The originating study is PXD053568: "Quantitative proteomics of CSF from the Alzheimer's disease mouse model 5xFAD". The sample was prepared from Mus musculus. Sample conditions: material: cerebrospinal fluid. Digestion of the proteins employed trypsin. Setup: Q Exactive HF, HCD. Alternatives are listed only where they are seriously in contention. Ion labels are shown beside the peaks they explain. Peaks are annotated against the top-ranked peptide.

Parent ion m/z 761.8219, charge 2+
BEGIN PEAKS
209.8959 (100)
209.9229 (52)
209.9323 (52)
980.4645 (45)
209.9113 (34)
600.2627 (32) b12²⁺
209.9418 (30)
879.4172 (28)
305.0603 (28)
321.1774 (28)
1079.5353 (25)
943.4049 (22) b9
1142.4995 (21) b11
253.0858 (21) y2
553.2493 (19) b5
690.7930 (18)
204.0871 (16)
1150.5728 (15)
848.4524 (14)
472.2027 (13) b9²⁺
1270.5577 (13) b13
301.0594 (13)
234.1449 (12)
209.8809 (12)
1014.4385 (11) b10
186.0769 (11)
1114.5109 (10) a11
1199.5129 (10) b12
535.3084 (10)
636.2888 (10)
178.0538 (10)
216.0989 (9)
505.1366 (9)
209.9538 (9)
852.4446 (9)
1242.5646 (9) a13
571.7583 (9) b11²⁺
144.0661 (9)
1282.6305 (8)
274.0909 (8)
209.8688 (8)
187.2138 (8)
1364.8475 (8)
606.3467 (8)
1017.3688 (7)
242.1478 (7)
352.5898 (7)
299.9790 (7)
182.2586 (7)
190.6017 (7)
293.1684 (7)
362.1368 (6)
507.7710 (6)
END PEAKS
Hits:
#1 RHSGDFGADAQGAM[Oxidation]S - 85%
PTMs: oxidation on M14 | Molecular formula: C60H91N21O24S | Mass error: +1.7 ppm | Intensity explained: 21% | Backbone bonds with an ion: 6 of 14 | Protein: Myoglobin (Mb, P04247) | Residues: 119-133 | Taxon: Mus musculus | Neutral mass: 1521.629 Da | Specificity: one end was not made by the enzyme | Stretches of unproven order: R1-D5, F6-D9, M14-S15